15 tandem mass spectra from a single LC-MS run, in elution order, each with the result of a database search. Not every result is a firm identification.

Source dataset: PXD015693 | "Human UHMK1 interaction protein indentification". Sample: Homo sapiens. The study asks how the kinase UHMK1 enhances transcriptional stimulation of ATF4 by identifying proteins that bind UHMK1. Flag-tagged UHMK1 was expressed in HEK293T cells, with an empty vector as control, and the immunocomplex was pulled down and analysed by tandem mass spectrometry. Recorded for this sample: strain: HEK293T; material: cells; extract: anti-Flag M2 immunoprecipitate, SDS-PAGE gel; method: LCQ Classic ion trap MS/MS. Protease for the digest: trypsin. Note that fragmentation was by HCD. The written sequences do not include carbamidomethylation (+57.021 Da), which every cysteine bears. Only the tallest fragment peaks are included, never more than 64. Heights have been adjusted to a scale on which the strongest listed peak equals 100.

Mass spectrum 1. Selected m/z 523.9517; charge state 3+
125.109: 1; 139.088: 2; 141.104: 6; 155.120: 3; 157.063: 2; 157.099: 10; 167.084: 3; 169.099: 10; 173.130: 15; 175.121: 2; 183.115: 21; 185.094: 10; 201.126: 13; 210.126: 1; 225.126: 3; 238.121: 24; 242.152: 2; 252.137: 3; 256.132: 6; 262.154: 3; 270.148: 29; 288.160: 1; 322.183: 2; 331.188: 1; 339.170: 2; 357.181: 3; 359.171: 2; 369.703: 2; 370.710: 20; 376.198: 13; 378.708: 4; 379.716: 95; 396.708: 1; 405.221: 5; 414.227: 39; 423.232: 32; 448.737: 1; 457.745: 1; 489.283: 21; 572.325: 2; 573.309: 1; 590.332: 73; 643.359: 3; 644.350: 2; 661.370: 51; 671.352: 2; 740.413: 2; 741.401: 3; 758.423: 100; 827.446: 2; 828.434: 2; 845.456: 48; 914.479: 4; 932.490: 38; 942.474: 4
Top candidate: MAAAGARLSPGPGSGLR via the M+1 peak (unlikely, 25%) / VVRQVTHPNYNSR (unlikely, 5%)
Ion assignments, taking the likeliest candidate: 175.121 is y1 | 322.183 is y7++ | 370.710 is y8++ | 405.221 is y9-H2O++ | 414.227 is y9++ | 489.283 is y5 | 643.359 is y7 | 740.413 is y8 | 827.446 is y9

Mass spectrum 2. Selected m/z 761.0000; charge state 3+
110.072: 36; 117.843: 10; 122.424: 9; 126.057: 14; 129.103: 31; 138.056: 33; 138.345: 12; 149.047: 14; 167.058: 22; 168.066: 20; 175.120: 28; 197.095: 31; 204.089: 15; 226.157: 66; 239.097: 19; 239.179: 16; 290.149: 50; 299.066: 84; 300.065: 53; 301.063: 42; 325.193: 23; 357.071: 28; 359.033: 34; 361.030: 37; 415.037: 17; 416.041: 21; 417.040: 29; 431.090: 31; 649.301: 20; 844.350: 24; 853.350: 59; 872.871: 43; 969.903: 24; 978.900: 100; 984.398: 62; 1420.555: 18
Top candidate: (fo)-APKPDGPGGGPGGSHMGGNYGDDR (unlikely, 35%)
Ion assignments: 110.072 is imm(H) | 175.120 is y1 | 197.095 is b2 | 226.157 is internal PK | 290.149 is y2 | 325.193 is b3 | 649.301 is b15++ | 844.350 is y18++ | 853.350 is y8 | 872.871 is y19++ | 969.903 is y21-H2O++ | 978.900 is y21++ | 984.398 is y9

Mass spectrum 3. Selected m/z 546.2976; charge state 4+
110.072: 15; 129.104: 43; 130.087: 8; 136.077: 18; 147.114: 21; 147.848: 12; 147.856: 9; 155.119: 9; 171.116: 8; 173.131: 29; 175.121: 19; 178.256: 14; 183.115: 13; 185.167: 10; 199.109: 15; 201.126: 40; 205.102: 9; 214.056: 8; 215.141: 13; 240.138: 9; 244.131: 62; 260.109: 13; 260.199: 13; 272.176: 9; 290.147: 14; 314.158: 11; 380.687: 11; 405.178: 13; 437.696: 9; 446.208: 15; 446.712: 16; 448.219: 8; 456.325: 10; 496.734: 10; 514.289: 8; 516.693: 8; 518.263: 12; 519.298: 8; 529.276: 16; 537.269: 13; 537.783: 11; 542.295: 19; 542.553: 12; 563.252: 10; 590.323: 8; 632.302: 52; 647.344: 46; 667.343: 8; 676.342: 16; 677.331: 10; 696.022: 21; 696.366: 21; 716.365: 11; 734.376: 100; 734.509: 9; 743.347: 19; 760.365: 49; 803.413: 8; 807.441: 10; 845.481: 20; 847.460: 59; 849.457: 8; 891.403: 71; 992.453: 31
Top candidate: DGLTISFTKILTDEAVSGWK via the M+1 peak (likely, 70%)
Ion assignments: 130.087 is y1-NH3 | 147.114 is y1 | 437.696 is y8-NH3++ | 446.208 is y8++ | 446.712 is y8++ isotope | 496.734 is y9++ | 647.344 is y6 | 716.365 is b7-H2O | 734.376 is b7 | 803.413 is b15++ | 891.403 is y8 | 992.453 is y9

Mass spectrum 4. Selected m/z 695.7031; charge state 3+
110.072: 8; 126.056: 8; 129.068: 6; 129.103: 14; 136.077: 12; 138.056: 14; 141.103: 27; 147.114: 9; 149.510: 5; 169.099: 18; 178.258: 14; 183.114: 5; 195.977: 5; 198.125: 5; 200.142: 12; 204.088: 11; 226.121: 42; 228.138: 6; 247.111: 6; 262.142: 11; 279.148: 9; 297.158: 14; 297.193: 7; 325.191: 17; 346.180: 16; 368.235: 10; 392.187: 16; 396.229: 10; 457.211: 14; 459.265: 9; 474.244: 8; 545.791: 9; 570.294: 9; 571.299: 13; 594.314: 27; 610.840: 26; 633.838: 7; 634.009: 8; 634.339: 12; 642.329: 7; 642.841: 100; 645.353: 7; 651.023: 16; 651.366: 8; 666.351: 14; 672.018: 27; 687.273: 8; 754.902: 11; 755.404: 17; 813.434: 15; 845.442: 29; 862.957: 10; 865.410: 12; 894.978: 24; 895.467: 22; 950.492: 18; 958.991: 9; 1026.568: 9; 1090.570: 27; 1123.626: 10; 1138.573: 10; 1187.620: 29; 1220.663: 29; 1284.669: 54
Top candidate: APQVYT(fo)IPPPKEQM(ox)AKDK (likely, 70%)
Ion assignments: 129.103 is y1-H2O | 136.077 is imm(Y) | 141.103 is a2 | 147.114 is y1 | 169.099 is b2 | 198.125 is internal PQ-CO | 200.142 is internal AK | 226.121 is internal PQ | 228.138 is internal QV | 262.142 is y2 | 279.148 is b3-H2O | 297.158 is b3 | 325.191 is internal PQV | 368.235 is a4 | 392.187 is internal VYT(fo) | 396.229 is b4 | 545.791 is y9++ | 594.314 is y10++ | 610.840 is b11++ | 633.838 is y11-H2O++ | 634.339 is y11-NH3++ | 642.841 is y11++ | 666.351 is b12-H2O++ | 672.018 is y17+++ | 754.902 is y13-H2O++ | 755.404 is y13-NH3++ | 813.434 is y14-CH4SO++ | 845.442 is y14++ | 865.410 is y7 | 894.978 is y15++ | 950.492 is y16-NH3++ | 958.991 is y16++ | 1026.568 is y9-CH4SO | 1090.570 is y9 | 1123.626 is y10-CH4SO | 1187.620 is y10 | 1220.663 is b11 | 1284.669 is y11

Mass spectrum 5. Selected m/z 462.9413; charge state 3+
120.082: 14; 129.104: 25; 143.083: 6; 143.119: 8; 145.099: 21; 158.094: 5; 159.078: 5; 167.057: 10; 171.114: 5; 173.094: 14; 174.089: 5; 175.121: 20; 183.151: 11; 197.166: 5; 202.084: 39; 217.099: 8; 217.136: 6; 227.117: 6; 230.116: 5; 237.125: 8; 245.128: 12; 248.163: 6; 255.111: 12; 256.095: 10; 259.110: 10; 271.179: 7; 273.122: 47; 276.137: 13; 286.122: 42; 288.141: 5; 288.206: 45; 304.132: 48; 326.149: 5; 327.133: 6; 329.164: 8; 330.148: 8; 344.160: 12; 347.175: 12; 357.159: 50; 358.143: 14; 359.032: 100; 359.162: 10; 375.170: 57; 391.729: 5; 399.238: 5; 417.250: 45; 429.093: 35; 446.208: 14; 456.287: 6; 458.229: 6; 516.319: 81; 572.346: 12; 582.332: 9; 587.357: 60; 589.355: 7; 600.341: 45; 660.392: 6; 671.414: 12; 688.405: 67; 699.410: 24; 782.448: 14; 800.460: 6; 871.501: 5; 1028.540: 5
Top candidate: ISTGNLITGLAAGAK (possible, 60%)
Ion assignments: 129.104 is y1-H2O | 417.250 is y5 | 587.357 is y7 | 671.414 is a7 | 688.405 is y8 | 699.410 is b7 | 782.448 is b8-H2O | 800.460 is b8

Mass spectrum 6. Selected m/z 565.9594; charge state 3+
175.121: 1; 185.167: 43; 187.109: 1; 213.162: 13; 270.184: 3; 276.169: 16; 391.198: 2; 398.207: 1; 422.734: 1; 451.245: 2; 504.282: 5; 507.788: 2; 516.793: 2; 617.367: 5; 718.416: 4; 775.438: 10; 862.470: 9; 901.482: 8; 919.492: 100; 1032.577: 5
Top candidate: unknown

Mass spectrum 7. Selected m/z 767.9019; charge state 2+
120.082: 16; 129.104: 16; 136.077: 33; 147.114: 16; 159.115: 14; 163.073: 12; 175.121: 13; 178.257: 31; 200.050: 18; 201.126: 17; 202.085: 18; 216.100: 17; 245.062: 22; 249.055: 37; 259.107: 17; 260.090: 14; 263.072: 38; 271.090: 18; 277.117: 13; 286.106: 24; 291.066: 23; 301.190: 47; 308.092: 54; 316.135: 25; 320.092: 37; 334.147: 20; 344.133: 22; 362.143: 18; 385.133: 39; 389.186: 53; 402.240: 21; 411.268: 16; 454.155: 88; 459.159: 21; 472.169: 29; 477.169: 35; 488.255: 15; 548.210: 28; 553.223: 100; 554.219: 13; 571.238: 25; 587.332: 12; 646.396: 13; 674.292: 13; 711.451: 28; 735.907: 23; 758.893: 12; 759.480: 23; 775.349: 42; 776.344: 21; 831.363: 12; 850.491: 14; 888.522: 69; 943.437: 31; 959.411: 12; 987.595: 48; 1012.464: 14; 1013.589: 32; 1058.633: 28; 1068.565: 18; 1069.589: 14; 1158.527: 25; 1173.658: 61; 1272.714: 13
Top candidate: M(ox)S(fo)VDAVEIETLRK (likely, 75%) / (fo)-M(ox)SVDAVEIETLRK (unlikely, 10%)
Source protein: General transcription factor II-I (GTF2I, P78347)
Position in protein: 102-114
Ion assignments, taking the likeliest candidate: 129.104 is y1-H2O | 147.114 is y1 | 245.062 is b2-H2O | 263.072 is b2 | 334.147 is a3 | 344.133 is b3-H2O | 362.143 is b3 | 459.159 is b4-H2O | 477.169 is b4 | 548.210 is b5 | 587.332 is y10++ | 646.396 is y5 | 758.893 is parent-H2O++ | 759.480 is y6 | 888.522 is y7 | 987.595 is y8 | 1058.633 is y9 | 1173.658 is y10

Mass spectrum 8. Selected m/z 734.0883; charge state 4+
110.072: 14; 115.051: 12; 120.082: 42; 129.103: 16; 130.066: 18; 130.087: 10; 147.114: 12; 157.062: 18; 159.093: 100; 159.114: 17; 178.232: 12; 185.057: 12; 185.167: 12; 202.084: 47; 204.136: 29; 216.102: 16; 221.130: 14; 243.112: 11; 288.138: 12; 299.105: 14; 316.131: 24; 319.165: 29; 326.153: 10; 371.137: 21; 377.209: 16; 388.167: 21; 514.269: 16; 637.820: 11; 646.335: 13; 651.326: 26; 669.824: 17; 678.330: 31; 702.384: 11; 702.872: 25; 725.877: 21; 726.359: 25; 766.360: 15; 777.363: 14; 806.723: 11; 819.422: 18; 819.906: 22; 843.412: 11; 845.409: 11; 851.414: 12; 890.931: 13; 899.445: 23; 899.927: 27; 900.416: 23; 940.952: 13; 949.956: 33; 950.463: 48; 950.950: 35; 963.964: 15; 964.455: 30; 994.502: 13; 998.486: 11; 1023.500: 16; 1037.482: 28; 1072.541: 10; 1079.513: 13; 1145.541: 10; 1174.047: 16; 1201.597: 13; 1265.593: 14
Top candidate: SNWEAGNT(fo)FTCSVLHEGLHNHHTEK (possible, 55%) / SNWEAGNTFT(fo)CSVLHEGLHNHHTEK (unlikely, 25%)
Ion assignments, taking the likeliest candidate: 110.072 is imm(H) | 120.082 is imm(F) | 129.103 is y1-H2O | 130.066 is y2-NH3++ | 130.087 is y1-NH3 | 147.114 is y1 | 159.093 is imm(W) | 185.057 is b2-NH3 | 202.084 is b2 | 243.112 is internal AGN | 288.138 is internal WE-CO | 316.131 is internal WE | 371.137 is b3-NH3 | 377.209 is y3 | 388.167 is b3 | 514.269 is y4 | 651.326 is y5 | 669.824 is y11++ | 726.359 is y12++ | 819.422 is y14++ | 890.931 is y15-NH3++ | 899.445 is y15++ | 940.952 is y16-H2O++ | 949.956 is y16++ | 950.463 is y16++ isotope | 998.486 is y8-NH3 | 1023.500 is y17++ | 1072.541 is y9 | 1079.513 is y18-NH3++ | 1201.597 is y10

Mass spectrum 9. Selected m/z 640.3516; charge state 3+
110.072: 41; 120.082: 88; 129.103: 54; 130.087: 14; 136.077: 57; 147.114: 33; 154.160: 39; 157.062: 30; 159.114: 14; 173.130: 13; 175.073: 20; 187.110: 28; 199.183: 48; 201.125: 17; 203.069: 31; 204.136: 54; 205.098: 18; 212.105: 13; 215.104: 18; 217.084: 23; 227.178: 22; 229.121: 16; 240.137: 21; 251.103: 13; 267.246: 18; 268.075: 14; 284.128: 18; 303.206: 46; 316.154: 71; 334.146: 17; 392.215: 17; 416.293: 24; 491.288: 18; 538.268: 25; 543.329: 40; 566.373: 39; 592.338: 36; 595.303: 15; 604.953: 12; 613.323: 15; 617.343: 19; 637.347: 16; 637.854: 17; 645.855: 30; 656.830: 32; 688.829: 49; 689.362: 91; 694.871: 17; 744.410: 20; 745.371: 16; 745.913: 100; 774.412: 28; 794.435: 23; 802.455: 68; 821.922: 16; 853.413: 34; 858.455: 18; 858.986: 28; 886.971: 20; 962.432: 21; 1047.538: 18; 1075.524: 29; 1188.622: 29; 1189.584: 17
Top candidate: SDLLLSGRDW(diox)NTLIVGK (likely, 80%)
Ion assignments: 129.103 is y1-H2O | 130.087 is y1-NH3 | 147.114 is y1 | 175.073 is a2 | 187.110 is y2-NH3 | 203.069 is b2 | 204.136 is y2 | 303.206 is y3 | 316.154 is b3 | 416.293 is y4 | 617.343 is y10++ | 637.347 is y11-NH3++ | 637.854 is y11-NH3++ isotope | 645.855 is y11++ | 689.362 is y12++ | 745.913 is y13++ | 802.455 is y14++ | 858.455 is b15++ | 858.986 is y15++ | 886.971 is b16++

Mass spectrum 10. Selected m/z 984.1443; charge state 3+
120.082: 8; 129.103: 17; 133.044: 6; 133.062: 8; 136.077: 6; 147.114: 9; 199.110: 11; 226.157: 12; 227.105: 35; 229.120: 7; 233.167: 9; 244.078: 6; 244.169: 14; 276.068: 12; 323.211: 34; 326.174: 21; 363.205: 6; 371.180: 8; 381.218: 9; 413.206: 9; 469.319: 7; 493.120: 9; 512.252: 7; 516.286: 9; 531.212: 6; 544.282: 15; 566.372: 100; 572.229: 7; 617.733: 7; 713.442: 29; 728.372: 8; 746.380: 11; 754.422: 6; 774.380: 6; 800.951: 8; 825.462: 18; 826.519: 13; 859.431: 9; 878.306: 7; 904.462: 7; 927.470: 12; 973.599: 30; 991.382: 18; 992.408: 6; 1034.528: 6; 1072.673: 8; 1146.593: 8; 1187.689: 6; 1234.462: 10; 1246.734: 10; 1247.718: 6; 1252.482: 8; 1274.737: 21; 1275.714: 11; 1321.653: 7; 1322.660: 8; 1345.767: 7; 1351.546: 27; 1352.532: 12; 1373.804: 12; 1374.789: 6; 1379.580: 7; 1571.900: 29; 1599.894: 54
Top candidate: DCGCKPCICTVPEVSS(fo)VFIFPPKPK (likely, 80%) / DCGCKPCICTVPEVS(fo)SVFIFPPKPK (unlikely, 10%)
Ion assignments, taking the likeliest candidate: 120.082 is imm(F) | 129.103 is y1-H2O | 133.044 is imm(C(cam)) | 147.114 is y1 | 199.110 is internal PE-CO | 226.157 is y2-H2O | 227.105 is internal PE | 229.120 is internal EV | 244.169 is y2 | 276.068 is b2 | 323.211 is internal PPK | 326.174 is internal VPE | 371.180 is internal PCI | 413.206 is internal PEVS | 469.319 is y4 | 493.120 is b4 | 531.212 is internal PCIC | 566.372 is y5 | 617.733 is b10-H2O++ | 713.442 is y6 | 826.519 is y7 | 878.306 is b7 | 973.599 is y8 | 991.382 is b8 | 1072.673 is y9 | 1187.689 is y10 | 1234.462 is b10-H2O | 1252.482 is b10 | 1274.737 is y11 | 1351.546 is b11 | 1373.804 is y12 | 1599.894 is y14

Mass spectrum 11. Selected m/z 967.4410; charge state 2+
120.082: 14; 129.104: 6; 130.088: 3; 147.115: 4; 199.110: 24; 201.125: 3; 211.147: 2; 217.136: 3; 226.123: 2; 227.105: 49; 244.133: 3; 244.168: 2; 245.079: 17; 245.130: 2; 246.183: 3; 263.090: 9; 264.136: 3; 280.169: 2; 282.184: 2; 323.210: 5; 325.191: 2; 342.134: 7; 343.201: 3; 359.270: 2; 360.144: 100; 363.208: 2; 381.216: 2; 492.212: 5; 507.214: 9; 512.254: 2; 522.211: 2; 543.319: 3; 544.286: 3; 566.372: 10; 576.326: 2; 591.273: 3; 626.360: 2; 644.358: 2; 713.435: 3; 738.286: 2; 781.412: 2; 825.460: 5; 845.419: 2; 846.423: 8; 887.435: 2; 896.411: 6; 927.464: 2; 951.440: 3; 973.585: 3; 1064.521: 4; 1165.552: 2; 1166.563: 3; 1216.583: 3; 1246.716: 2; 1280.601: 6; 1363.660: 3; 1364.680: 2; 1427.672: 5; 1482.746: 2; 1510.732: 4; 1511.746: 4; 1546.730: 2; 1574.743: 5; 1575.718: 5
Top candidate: DKVSLTCM(ox)ITDFFPED (confident, 99%)
PTMs: oxidation on M8
Molecular formula: C84H128N18O30S2
Mass error: +9.8 ppm
Matched intensity: 64%
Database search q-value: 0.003
Ion assignments: 120.082 is imm(F) | 201.125 is internal SL | 217.136 is internal FP-CO | 226.123 is b2-H2O | 227.105 is b2-NH3 | 244.133 is b2 | 245.079 is y2-H2O | 245.130 is internal FP | 263.090 is y2 | 325.191 is b3-H2O | 342.134 is y3-H2O | 343.201 is b3 | 360.144 is y3 | 507.214 is y4 | 522.211 is internal LTCM(ox) | 543.319 is b5 | 626.360 is b6-H2O | 887.435 is b8-CH4SO | 951.440 is b8 | 1064.521 is b9 | 1280.601 is b11 | 1427.672 is b12 | 1510.732 is b13-CH4SO | 1511.746 is b13-CH4SO isotope | 1574.743 is b13

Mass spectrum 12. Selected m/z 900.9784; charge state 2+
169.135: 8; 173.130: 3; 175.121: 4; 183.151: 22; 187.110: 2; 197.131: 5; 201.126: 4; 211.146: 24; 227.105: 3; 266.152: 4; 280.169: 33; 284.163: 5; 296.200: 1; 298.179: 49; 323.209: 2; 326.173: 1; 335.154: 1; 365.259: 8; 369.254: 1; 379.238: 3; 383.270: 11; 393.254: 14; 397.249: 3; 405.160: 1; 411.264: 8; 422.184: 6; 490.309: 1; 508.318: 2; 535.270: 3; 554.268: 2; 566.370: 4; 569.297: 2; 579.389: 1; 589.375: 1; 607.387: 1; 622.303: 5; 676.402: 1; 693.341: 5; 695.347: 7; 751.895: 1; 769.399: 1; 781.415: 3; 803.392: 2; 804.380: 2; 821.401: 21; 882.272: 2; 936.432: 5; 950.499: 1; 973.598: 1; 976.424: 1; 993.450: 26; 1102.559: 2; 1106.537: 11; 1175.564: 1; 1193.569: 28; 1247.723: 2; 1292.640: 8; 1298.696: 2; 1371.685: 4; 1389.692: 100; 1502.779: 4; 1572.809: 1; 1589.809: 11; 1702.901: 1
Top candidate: LPSVEENKNLVSPAM(ox)R via the M+1 peak (unlikely, 30%) / PLLSPEERDIERSMK via the M+1 peak (unlikely, 10%)
Ion assignments, taking the likeliest candidate: 175.121 is y1 | 183.151 is a2 | 211.146 is b2 | 266.152 is internal PSV-H2O | 280.169 is b3-H2O | 284.163 is internal PSV | 298.179 is b3 | 369.254 is a4 | 379.238 is b4-H2O | 397.249 is b4 | 751.895 is y13++ | 1502.779 is y13 | 1589.809 is y14

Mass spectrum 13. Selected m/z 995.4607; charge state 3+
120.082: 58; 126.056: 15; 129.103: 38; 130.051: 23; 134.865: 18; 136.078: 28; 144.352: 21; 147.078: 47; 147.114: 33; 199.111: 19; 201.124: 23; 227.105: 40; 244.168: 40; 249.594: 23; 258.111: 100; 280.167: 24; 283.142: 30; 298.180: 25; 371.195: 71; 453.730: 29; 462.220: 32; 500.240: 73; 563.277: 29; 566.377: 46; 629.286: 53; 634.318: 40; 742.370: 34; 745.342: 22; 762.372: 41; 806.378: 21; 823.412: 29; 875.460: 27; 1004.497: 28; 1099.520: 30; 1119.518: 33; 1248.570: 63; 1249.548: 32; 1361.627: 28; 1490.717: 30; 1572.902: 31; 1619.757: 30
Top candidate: ETQM(ox)EEMKTQLEELEDELQATEDAK (likely, 65%) / ETQMEEM(ox)KTQLEELEDELQATEDAK (unlikely, 25%)
Source protein: Myosin-11 (MYH11, P35749)
Position in protein: 1538-1562
Ion assignments, taking the likeliest candidate: 129.103 is y1-H2O | 147.114 is y1 | 201.124 is y2-NH3 | 371.195 is internal QLE | 462.220 is y4 | 500.240 is internal QLEE | 563.277 is y5 | 634.318 is y6 | 745.342 is y7-NH3 | 762.372 is y7 | 875.460 is y8 | 1004.497 is y9 | 1119.518 is y10 | 1248.570 is y11 | 1361.627 is y12 | 1490.717 is y13 | 1619.757 is y14

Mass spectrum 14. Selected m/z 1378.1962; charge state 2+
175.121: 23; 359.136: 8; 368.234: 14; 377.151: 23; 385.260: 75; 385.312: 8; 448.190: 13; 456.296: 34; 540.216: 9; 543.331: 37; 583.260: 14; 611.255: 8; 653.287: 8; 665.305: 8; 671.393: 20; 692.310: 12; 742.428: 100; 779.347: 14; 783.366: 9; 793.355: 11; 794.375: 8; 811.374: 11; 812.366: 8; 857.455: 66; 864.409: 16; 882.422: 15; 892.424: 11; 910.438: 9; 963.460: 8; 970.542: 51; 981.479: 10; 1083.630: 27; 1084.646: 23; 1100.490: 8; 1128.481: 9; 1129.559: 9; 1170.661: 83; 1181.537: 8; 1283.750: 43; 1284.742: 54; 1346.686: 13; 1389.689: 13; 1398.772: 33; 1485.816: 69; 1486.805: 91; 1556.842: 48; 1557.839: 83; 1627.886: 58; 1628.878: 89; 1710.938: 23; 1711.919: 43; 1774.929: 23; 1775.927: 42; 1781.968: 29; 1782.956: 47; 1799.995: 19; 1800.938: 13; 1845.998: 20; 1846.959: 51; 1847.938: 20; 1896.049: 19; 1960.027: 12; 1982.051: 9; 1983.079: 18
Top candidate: VAGTW(diox)YSLAM(ox)AASDISLLDAQSAPLR (likely, 80%)
Ion assignments: 175.121 is y1 | 368.234 is y3-NH3 | 377.151 is internal GTW(diox) | 385.260 is y3 | 448.190 is internal AGTW(diox) | 456.296 is y4 | 540.216 is internal GTW(diox)Y | 543.331 is y5 | 671.393 is y6 | 692.310 is b6-H2O | 742.428 is y7 | 779.347 is b7-H2O | 857.455 is y8 | 892.424 is b8-H2O | 910.438 is b8 | 963.460 is b9-H2O | 970.542 is y9 | 981.479 is b9 | 1083.630 is y10 | 1170.661 is y11 | 1181.537 is b11-H2O | 1283.750 is y12 | 1284.742 is y12 isotope | 1398.772 is y13 | 1485.816 is y14 | 1556.842 is y15 | 1557.839 is y15 isotope | 1627.886 is y16 | 1628.878 is y16 isotope | 1774.929 is y17 | 1775.927 is y17 isotope | 1781.968 is y18-CH4SO | 1782.956 is y18-CH4SO isotope

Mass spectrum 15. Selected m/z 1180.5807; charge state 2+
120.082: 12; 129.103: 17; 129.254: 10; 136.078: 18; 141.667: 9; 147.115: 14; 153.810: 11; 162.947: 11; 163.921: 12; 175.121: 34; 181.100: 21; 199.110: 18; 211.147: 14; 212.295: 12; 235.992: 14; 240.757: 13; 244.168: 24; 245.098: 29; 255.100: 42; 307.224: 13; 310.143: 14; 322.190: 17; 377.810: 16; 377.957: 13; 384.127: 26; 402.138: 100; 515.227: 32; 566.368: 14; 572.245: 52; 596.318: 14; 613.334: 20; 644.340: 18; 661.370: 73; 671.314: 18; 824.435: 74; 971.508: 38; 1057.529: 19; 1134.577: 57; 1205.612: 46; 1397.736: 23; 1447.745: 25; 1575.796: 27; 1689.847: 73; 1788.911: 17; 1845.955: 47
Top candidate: (fo)-EPM(ox)IGVNQELAYFYPELFR (probable, 90%)
PTMs: formylation on the N-terminus and oxidation on M3
Molecular formula: C110H158N24O32S
Mass error: +11.6 ppm
Matched intensity: 72%
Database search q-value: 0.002
Source protein: Alpha-S1-casein (CSN1S1, P02662)
Position in protein: 148-166
Ion assignments: 120.082 is imm(F) | 136.078 is imm(Y) | 175.121 is y1 | 245.098 is internal PM(ox) | 255.100 is b2 | 322.190 is y2 | 384.127 is b3-H2O | 402.138 is b3 | 515.227 is b4 | 572.245 is b5 | 644.340 is y5-NH3 | 661.370 is y5 | 671.314 is b6 | 824.435 is y6 | 971.508 is y7 | 1134.577 is y8 | 1205.612 is y9 | 1447.745 is y11 | 1575.796 is y12 | 1689.847 is y13 | 1788.911 is y14 | 1845.955 is y15